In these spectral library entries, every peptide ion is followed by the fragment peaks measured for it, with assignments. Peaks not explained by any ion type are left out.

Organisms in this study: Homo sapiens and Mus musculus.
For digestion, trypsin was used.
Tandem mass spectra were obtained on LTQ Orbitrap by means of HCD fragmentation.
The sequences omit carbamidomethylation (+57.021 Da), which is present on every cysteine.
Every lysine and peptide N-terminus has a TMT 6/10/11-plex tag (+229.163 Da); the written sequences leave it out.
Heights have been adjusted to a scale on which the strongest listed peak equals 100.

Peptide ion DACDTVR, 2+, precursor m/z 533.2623
> 112.087 4 = imm R-NH3
> 133.043 3 = imm C(cam)
> 158.092 14 = y1-NH3
> 173.128 9 = int(TV-CO)
> 175.119 66 = y1
> 201.123 6 = int(TV)
> 230.170 14 = intact tag
> 232.075 3 = int(AC)
> 257.160 8 = y2-NH3
> 274.187 8 = y2
> 276.065 3 = int(CD)
> 345.197 22 = b1
> 347.101 4 = int(ACD)
> 357.224 3 = y3-H2O
> 358.208 3 = y3-NH3
> 359.102 3 = int(CDT-H2O)
> 375.235 61 = y3
> 377.112 3 = int(CDT)
> 388.239 6 = a2
> 416.234 15 = b2
> 448.149 3 = int(ACDT)
> 473.234 3 = y4-NH3
> 490.260 8 = y4
> 524.258 4 = precursor-H2O++
> 548.270 8 = a3
> 576.264 19 = b3
> 650.292 4 = y5
> 691.291 100 = b4
> 721.328 56 = y6
> 764.343 11 = a5
> 774.328 18 = b5-H2O
> 792.338 36 = b5
> 863.412 5 = a6
> 891.409 3 = b6
Confidence: 99%

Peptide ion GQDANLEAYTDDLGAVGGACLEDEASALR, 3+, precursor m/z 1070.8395
> 133.043 7 = imm C(cam)
> 136.076 46 = imm Y
> 158.092 6 = y1-NH3
> 175.119 38 = y1
> 201.123 7 = int(DL-CO)
> 207.112 8 = int(AY-CO)
> 217.082 8 = int(TD)
> 229.118 5 = int(DL)
> 230.170 29 = intact tag
> 235.107 7 = int(AY)
> 237.123 7 = int(YT-CO)
> 243.134 8 = int(LE)
> 246.127 8 = int(CL-CO)
> 265.118 11 = int(YT)
> 271.176 7 = y2-NH3
> 274.122 5 = int(CL)
> 286.139 5 = int(DLG)
> 288.203 8 = y2
> 332.108 20 = int(TDD)
> 357.177 5 = int(NLE)
> 359.240 8 = y3
> 415.251 6 = b2
> 446.272 12 = y4
> 495.172 11 = int(YTDD)
> 517.309 24 = y5
> 530.277 45 = b3
> 601.315 22 = b4
> 628.341 7 = y6-H2O
> 646.351 43 = y6
> 687.362 7 = a5
> 715.357 95 = b5
> 761.378 22 = y7
> 800.446 17 = a6
> 828.441 46 = b6
> 890.420 19 = y8
> 929.488 13 = a7
> 940.457 6 = b7-NH3
> 957.483 100 = b7
> 1000.524 7 = a8
> 1003.504 15 = y9
> 1011.498 8 = b8-NH3
> 1028.520 93 = b8
> 1163.536 15 = y10
> 1191.583 24 = b9
> 1234.570 9 = y11
> 1291.591 19 = y12
> 1331.598 5 = y13-NH3
> 1348.613 70 = y13
> 1447.680 15 = y14
> 1448.684 16 = y14 isotope
> 1518.717 6 = y15
> 1522.684 13 = b12
> 1575.738 11 = y16
Confidence: 99%

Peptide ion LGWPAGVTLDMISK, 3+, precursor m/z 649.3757
> 157.097 3 = int(GV)
> 169.097 3 = int(PA)
> 187.144 16 = int(TL-CO)
> 201.123 7 = int(VT)
> 215.139 9 = int(TL)
> 226.119 7 = int(PAG)
> 228.134 3 = int(AGV)
> 229.118 3 = int(LD)
> 230.170 35 = intact tag
> 240.134 8 = int(GVT-H2O)
> 258.145 6 = int(GVT)
> 315.260 3 = a1
> 330.166 19 = int(TLD)
> 343.255 7 = b1
> 376.277 78 = y1
> 400.276 18 = b2
> 463.309 100 = y2
> 558.361 19 = a3
> 576.393 36 = y3
> 586.356 63 = b3
> 707.433 15 = y4
> 726.451 5 = a5
> 754.446 24 = b5
> 783.473 3 = a6
> 811.467 51 = b6
> 822.461 18 = y5
> 882.541 9 = a7
> 910.536 19 = b7
> 935.544 4 = y6
> 993.573 8 = b8-H2O
> 1011.584 6 = b8
> 1239.692 8 = b10
> 1240.695 9 = b10 isotope
Confidence: 99%

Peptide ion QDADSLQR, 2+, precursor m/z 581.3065
> 112.087 5 = imm R-NH3
> 158.092 13 = y1-NH3
> 173.128 8 = int(SL-CO)
> 175.119 73 = y1
> 187.071 4 = int(DA)
> 201.123 4 = int(SL)
> 230.170 33 = intact tag
> 242.150 4 = int(LQ)
> 274.103 4 = int(ADS)
> 286.151 23 = y2-NH3
> 302.098 3 = int(DAD)
> 303.178 7 = y2
> 330.234 11 = a1
> 358.230 16 = b1
> 389.131 5 = int(DADS)
> 399.235 4 = y3-NH3
> 416.262 5 = y3
> 473.257 42 = b2
> 485.283 5 = y4-H2O
> 486.267 5 = y4-NH3
> 503.294 100 = y4
> 544.294 14 = b3
> 601.294 4 = y5-NH3
> 618.321 5 = y5
> 659.321 94 = b4
> 689.358 42 = y6
> 718.358 13 = a5
> 728.343 20 = b5-H2O
> 746.353 64 = b5
> 804.385 14 = y7
> 831.442 15 = a6
> 841.427 6 = b6-H2O
> 859.437 13 = b6
Confidence: 99%

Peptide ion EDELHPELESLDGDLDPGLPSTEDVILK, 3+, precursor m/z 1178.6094
> 110.071 13 = imm H
> 155.081 17 = int(PG)
> 167.081 6 = int(PS-H2O)
> 185.092 7 = int(PS)
> 199.107 10 = int(PE-CO)
> 213.086 5 = int(DP)
> 227.102 31 = int(PE)
> 230.170 27 = intact tag
> 243.134 6 = int(EL)
> 268.165 5 = int(PGL)
> 270.108 7 = int(DPG)
> 288.082 4 = int(DGD)
> 340.186 19 = int(PEL)
> 359.213 5 = b1
> 376.276 46 = y1
> 415.182 7 = int(PSTE)
> 427.217 19 = b5++
> 469.228 14 = int(PELE)
> 474.240 34 = b2
> 489.360 48 = y2
> 530.208 25 = int(PSTED)
> 540.264 37 = b7++
> 556.260 7 = int(PELES)
> 575.287 14 = a3
> 596.805 12 = b8++
> 602.444 38 = y3
> 603.282 73 = b3
> 629.276 11 = int(PSTEDV)
> 661.326 15 = b9++
> 688.371 24 = a4
> 695.837 12 = b10-H2O++
> 701.511 27 = y4
> 704.843 8 = b10++
> 716.366 100 = b4
> 816.538 16 = y5
> 818.898 8 = b12++
> 825.430 45 = a5
> 853.424 93 = b5
> 904.921 10 = b14++
> 945.581 9 = y6
> 1018.976 5 = b16++
> 1019.478 7 = b16++ isotope
> 1046.628 7 = y7
> 1079.518 9 = b7
> 1133.659 8 = y8
> 1212.702 4 = y9-H2O
> 1230.711 41 = y9
> 1497.867 10 = y12
Confidence: 99%